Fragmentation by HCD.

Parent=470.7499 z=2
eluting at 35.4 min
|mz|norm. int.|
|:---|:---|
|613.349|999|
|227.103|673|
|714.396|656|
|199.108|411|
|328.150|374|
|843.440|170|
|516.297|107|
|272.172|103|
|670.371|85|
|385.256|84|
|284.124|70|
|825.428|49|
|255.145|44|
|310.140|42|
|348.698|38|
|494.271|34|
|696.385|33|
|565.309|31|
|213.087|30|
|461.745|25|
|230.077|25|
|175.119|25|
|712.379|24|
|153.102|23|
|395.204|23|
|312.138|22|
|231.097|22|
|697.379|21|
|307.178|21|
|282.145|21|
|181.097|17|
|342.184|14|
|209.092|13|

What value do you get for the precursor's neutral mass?
That works out to 939.485 Da: (m/z − 1.00728) × 2.

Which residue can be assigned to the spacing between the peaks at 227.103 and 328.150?
A difference of 101.047 is observed; it matches threonine (T), residue mass 101.048.

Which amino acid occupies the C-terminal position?
Arginine, i.e. R.

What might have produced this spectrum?
PETPMLPR
Probability correct: 99%

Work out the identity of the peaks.
175.12 [y1 +R], 272.17 [y2 +P], 385.26 [y3 +L], 516.30 [y4 +M], 613.35 [y5 +P], 307.18 [y5++], 714.40 [y6 +T], 843.44 [y7 +E], 227.10 [b2 +PE], 328.15 [b3 +T], 255.15 [y2-NH3], 696.39 [y6-H2O], 348.70 [y6-H2O++], 825.43 [y7-H2O], 209.09 [b2-H2O], 310.14 [b3-H2O], 199.11 [a2], 461.75 [p-H2O++], 213.09 [internal ET-H2O], 231.10 [internal ET], 342.18 [internal PML]

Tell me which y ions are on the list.
y1, y2, y3, y4, y5, y6 and y7.

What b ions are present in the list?
b2 and b3.

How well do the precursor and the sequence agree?
Theoretical m/z 470.7497; mass error +0.5 ppm.

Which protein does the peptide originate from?
Reticulon-1 (RTN1, Q16799), residues 545 to 552.